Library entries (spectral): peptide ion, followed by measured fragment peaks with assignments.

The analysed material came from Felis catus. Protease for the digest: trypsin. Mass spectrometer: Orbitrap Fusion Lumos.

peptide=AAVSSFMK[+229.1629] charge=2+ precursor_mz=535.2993
654.383: 100 y3
507.315: 76 y2
376.275: 62 y1
782.441: 41
765.416: 27
382.719: 23
270.144: 20
230.170: 19 cleaved tag
228.134: 16
189.086: 16
503.780: 9
171.076: 8
161.092: 8
101.071: 7
159.112: 6 internal VS-CO
764.430: 6
104.053: 5 immonium M
231.112: 5
117.102: 5
248.139: 4
305.182: 4
881.509: 4
110.071: 4
590.407: 3
288.155: 3
230.128: 3
276.133: 3
211.107: 3
254.161: 3
416.213: 3 b5
489.358: 3
187.107: 3 internal VS
315.166: 3
375.203: 2
120.080: 2 immonium F
259.108: 2
175.119: 2
359.248: 2 y1-NH3
594.366: 2
703.492: 2
143.081: 2 b2
330.270: 2
503.283: 2
846.474: 2
301.186: 2
200.139: 2
608.303: 2
230.158: 2
116.070: 2
175.155: 2
790.449: 2
398.202: 2 b5-H2O
258.122: 2
912.522: 1
270.129: 1
194.081: 1
313.242: 1
506.316: 1
136.076: 1
178.240: 1
252.133: 1
377.181: 1
468.739: 1
225.123: 1
How sure: 0.85

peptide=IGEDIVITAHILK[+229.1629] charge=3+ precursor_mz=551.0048
489.361: 100 y2
602.444: 70 y3
376.276: 56 y1
739.504: 52 y4
911.588: 44 y6
370.256: 36 y4++
302.099: 35 internal GED
1024.672: 31 y7
810.541: 31 y5
562.375: 29 y8++
769.462: 27 y12++
230.171: 27 cleaved tag
415.183: 23 b4
512.840: 23 y7++
110.071: 22 immonium H
171.113: 21 b2
541.292: 20
120.081: 17
514.252: 17
387.188: 16 a4
456.298: 16 y6++
229.119: 14 internal DI
1123.741: 11 y8
310.152: 10 internal TAH
185.165: 10 internal IV-CO
328.187: 10 internal DIV
618.916: 10 y9++
423.234: 10 internal ITAH
201.123: 9 internal DI-CO
676.431: 9 y10++
136.076: 8
102.055: 8 immonium E
473.328: 8
358.160: 8 internal EDI
740.957: 7 y11++
522.303: 7
322.188: 7 internal AHI
251.150: 7 internal HI
494.308: 7
369.176: 7
143.118: 7 a2
732.374: 7
213.160: 7 internal IV
500.272: 6
300.156: 6 b3
492.270: 6
635.383: 6
486.257: 6
187.071: 6 internal GE
910.589: 6
488.359: 6
223.156: 6 internal HI-CO
457.229: 6 internal EDIV
395.240: 6
760.454: 6 y12-H2O++
209.103: 6 internal AH
245.077: 6 internal ED
534.345: 6
491.935: 5
677.361: 5
367.235: 5
448.255: 5
383.227: 5
1049.558: 5 b10
How sure: 0.99

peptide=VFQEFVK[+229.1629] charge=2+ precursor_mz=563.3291
376.276: 100 y1
881.473: 64
217.137: 56
622.413: 56 y3
120.081: 49 immonium F
475.344: 48 y2
751.455: 47 y4
768.389: 42
230.170: 37 cleaved tag
110.071: 31
245.132: 30
605.326: 27
531.334: 27
219.149: 25 a2
431.256: 23 y5-H2O++
879.514: 20 y5
172.115: 19
101.071: 18 immonium Q
862.488: 16 y5-NH3
175.119: 14
276.134: 13
662.407: 11
258.108: 10
247.144: 10 b2
240.098: 10
679.405: 9
541.627: 9
248.181: 9
544.367: 9
994.560: 8
405.177: 8 internal FQE
671.370: 8
375.205: 7 b3
104.053: 7
576.358: 7
541.968: 7
231.098: 7
339.695: 6
354.717: 6
165.102: 6
259.140: 6
467.483: 6
259.107: 6
136.076: 6
234.452: 6
188.160: 6
400.240: 6
673.369: 5
499.262: 5
646.369: 5
750.385: 5 b6
102.055: 5 immonium E
447.512: 5
305.182: 5
605.580: 4
173.130: 4
156.502: 4
137.369: 3
131.395: 3
143.265: 3
115.469: 3
115.856: 3
121.807: 3
114.355: 3
How sure: 0.98

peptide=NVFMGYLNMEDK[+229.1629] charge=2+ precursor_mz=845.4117
376.276: 100 y1
186.123: 85 a2
865.428: 85 y5
214.118: 69 b2
230.170: 68 cleaved tag
1198.596: 61 y8
978.513: 60 y6
361.187: 58 b3
620.346: 46 y3
491.303: 44 y2
751.385: 42 y4
120.081: 32 immonium F
1141.578: 28 y7
136.075: 19 immonium Y
1329.634: 19 y9
685.448: 17
848.403: 16 y5-NH3
336.138: 16 internal FMG
248.181: 15
251.121: 14 internal FM-CO
1476.702: 13 y10
352.132: 13 internal MGY
302.150: 10
141.102: 10
110.071: 9
169.097: 9
279.117: 9 internal FM
228.134: 8 internal LN
1180.593: 8 y8-H2O
876.393: 7
601.376: 7
203.118: 7
489.359: 7
510.288: 7
602.335: 7 y3-H2O
549.250: 7 b5
848.924: 7
373.186: 7
447.313: 6
539.342: 6
910.489: 6
209.091: 6
333.163: 6
605.043: 6
453.750: 6
344.161: 6 b3-NH3
332.160: 6
159.091: 5
282.180: 5
549.695: 5
174.546: 5
316.063: 5
254.185: 5
263.868: 5
201.124: 5
152.356: 5
196.498: 5
186.450: 5
173.799: 4
209.494: 4
163.486: 4
115.710: 4
142.986: 4
103.576: 4
How sure: 0.99

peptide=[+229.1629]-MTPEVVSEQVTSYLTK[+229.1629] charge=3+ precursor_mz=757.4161
787.422: 100 b5
886.490: 75 b6
477.323: 74 y2
688.353: 70 b4
376.276: 56 y1
590.407: 55 y3
941.550: 50 y6
840.502: 38 y5
753.470: 34 y4
230.170: 24 cleaved tag
1102.564: 24 b8
973.521: 24 b7
443.749: 22
462.258: 19 b2
1230.621: 19 b9
217.081: 19 internal SE
345.140: 18 internal SEQ
478.260: 16
955.510: 15 y15++
1040.615: 14 y7
136.075: 14 immonium Y
394.215: 13
759.428: 12 a5
542.782: 10
665.350: 10
258.108: 10 internal EQ
240.097: 9 internal EQ-H2O
487.265: 9
1084.554: 8 b8-H2O
660.358: 8 a4
189.087: 7 internal TS
444.208: 7 internal VSEQ
505.318: 7
923.537: 6 y6-H2O
361.210: 6 b1
102.055: 6 immonium E
101.071: 6 immonium Q
228.134: 6 internal QV
110.071: 5
169.097: 5
1168.675: 5 y8
199.070: 5 internal SE-H2O
120.081: 4
298.139: 4
327.129: 4 internal SEQ-H2O
311.171: 4
1065.571: 4
702.471: 4
268.167: 4
858.492: 4 a6
715.877: 4
344.679: 4
312.155: 4
822.487: 3 y5-H2O
201.123: 3 internal VT
735.458: 3 y4-H2O
766.412: 3
1074.568: 3 a8
837.459: 3
171.076: 3 internal TS-H2O
1064.569: 3
223.108: 3
1119.602: 3
159.091: 3
How sure: 0.99

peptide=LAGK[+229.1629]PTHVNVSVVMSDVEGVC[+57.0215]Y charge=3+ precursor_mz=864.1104
766.461: 100 b13++
707.922: 92 b12-H2O++
342.112: 79 y2
933.011: 79 b16++
658.388: 75 b11-H2O++
716.928: 73 b12++
667.394: 66 b11++
623.878: 58 b10++
230.170: 50 cleaved tag
574.344: 39 b9++
133.043: 35 immonium C(cam)
409.244: 32
599.408: 31 b4
324.102: 29 y2-H2O
718.399: 28
376.276: 26
569.830: 24
517.321: 24 b8++
669.378: 23
532.273: 22
931.448: 21
702.929: 20
924.007: 20 b16-H2O++
832.483: 19 b14++ isotope
1254.666: 19
325.085: 19
279.079: 19
609.879: 18
616.822: 17
1061.083: 17
934.568: 17 b7
1063.531: 15
645.377: 14
296.106: 14
655.380: 14
831.981: 14 b14++
576.355: 13
1033.643: 13 b8
666.841: 13
136.076: 12 immonium Y
875.499: 12 b15++
503.324: 12
280.064: 12
518.275: 12
888.502: 11
1047.068: 11 b18++
1337.746: 11
169.097: 11
1044.530: 11
581.301: 10
866.492: 10 b15-H2O++
797.507: 10 b6
1305.673: 10
467.788: 9 b7++
286.141: 9 internal VEG
616.322: 9
759.935: 9
832.970: 9
927.503: 9
774.449: 8
613.861: 8
947.544: 8
1065.560: 8
1718.287: 8
How sure: 0.99